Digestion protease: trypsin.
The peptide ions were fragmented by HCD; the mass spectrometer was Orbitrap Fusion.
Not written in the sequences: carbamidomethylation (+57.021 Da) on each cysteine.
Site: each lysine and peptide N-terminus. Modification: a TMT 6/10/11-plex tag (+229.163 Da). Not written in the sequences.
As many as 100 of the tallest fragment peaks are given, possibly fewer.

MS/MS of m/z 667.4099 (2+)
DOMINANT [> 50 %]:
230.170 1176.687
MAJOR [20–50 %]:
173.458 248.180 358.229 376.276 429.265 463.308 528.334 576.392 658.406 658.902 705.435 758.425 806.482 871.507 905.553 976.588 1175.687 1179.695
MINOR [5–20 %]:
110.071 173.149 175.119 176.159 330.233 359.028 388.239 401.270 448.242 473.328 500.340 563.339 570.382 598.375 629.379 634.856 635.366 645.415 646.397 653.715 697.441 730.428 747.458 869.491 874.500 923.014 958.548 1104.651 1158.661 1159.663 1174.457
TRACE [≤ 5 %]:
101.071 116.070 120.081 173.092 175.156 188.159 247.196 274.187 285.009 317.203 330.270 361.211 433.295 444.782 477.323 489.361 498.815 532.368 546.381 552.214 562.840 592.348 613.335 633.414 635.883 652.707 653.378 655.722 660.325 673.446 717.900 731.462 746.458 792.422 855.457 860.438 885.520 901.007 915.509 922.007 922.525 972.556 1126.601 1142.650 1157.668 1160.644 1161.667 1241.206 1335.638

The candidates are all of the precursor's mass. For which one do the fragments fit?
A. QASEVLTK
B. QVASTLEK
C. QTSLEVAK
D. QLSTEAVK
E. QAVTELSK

Pick E, QAVTELSK. Matched fragment ions of the b and y series: 7 for A, 6 for B, 5 for C, 5 for D and 14 for E.

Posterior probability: 99%
Assignments:
376.276 y1
463.308 y2
576.392 y3
705.435 y4
806.482 y5
905.553 y6
976.588 y7
358.229 b1
429.265 b2
528.334 b3
629.379 b4
758.425 b5
871.507 b6
958.548 b7
330.233 a1
401.270 a2
500.340 a3
730.428 a5
658.406 prec-18(2+)
101.071 immonium Q
230.170 cleaved tag
658.902 prec-18(2+) M+1
Apparently also in the isolation window: MSPDTVPK/2 at m/z 666.88, with b2 448.242, y2 473.328, b4 660.325, y4 673.446, b6 860.438, y6 885.520, y7 972.556